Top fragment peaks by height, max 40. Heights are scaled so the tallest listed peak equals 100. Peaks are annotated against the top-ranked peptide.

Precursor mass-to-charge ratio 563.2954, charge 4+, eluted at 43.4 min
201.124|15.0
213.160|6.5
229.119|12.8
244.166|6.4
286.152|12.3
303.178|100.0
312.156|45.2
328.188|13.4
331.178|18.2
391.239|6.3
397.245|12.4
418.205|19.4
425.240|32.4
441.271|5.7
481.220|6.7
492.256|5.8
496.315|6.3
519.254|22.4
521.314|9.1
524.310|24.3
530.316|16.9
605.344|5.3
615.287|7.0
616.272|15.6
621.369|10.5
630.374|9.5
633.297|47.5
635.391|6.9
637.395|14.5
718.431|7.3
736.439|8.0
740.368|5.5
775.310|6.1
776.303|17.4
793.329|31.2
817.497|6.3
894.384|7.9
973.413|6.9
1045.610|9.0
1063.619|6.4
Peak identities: y2+ (303.178), y3+ (418.205), y4+ (519.254), y5+ (633.297), y6+ (793.329), y7+ (894.384), b3+ (312.156), b4+ (425.240), b5+ (524.310), b6+ (637.395), b10++ (530.316), b12++ (630.374), y2-NH3+ (286.152), y5-H2O+ (615.287), y5-NH3+ (616.272), y6-NH3+ (776.303), y8-H2O+ (973.413), b10-H2O++ (521.314), b12-H2O++ (621.369), a4+ (397.245), a5+ (496.315), TV internal (201.124), LV internal (213.160), DL internal (229.119), VDL internal (328.188), DLVI internal (441.271)
Top candidate: PVDLVIIAHTVTPTC(+57.02)NTDQR
Assignment confidence: 99%
Formula: C96H160N28O32S
Explained intensity: 83%
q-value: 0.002
Protein's organism: Galleria mellonella
Observed mass: 2249.152 Da

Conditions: This one is from Galleria mellonella. Conditions of this sample: material: saliva; time: larva; medium: beeswax. The peptides result from digestion with trypsin. These spectra were measured on Q Exactive HF.